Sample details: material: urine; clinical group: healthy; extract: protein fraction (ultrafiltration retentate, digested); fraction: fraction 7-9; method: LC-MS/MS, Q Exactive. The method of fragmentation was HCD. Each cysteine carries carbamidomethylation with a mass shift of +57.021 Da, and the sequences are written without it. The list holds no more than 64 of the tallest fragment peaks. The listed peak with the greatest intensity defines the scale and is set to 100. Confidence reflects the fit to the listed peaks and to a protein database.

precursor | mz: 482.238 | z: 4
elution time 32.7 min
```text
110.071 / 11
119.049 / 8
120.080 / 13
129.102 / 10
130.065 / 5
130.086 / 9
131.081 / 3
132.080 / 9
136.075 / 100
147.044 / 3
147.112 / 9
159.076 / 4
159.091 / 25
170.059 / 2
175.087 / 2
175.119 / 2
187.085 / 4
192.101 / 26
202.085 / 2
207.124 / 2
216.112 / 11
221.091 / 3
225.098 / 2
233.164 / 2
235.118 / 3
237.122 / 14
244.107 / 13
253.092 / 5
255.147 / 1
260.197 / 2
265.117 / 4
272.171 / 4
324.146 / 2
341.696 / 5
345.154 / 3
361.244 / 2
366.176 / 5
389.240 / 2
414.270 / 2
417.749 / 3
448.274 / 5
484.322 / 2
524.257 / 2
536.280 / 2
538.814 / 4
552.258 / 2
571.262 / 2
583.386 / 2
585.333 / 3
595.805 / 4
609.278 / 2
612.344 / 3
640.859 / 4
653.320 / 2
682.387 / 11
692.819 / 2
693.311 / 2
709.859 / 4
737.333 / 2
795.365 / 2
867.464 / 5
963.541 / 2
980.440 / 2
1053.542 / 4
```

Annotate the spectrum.
ion	m/z
y(1) +K	147.112
y(2) +I	260.197
y(3) +T	361.244
y(4) +S	448.274
y(5) +H	585.333
y(6) +P	682.387
y(6)(2+)	341.696
y(8) +GQ	867.464
y(9) +W	1053.542
y(10)(2+) +H	595.805
y(11)(2+) +D	653.320
y(12)(2+) +L	709.859
b(2) +YT	265.117
y(1)-H2O	129.102
y(1)-NH3	130.086
a(2)	237.122
internal TG-CO	131.081
internal TG	159.076
internal PH-CO	207.124
internal GW-CO	216.112
internal HS	225.098
internal PH	235.118
internal GW	244.107
internal DH	253.092
internal HW	324.146
internal TGW	345.154
internal LDH	366.176
internal PHSTI	536.280
internal WLDH	552.258
imm. H	110.071
imm. Y	136.075
imm. W	159.091

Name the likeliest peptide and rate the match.
YTGWLDHWGQPHSTIK
Est. probability: 99%

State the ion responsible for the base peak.
The signal at m/z 136.075 is annotated imm. Y: the immonium ion of tyrosine.

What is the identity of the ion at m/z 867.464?
At m/z 867.464 the ion is y(8), which denotes the last 8 residues (GQPHSTIK), charge 1+.

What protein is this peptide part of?
Beta-galactosidase (GLB1, P16278), residues 270 to 285.

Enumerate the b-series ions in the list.
b2.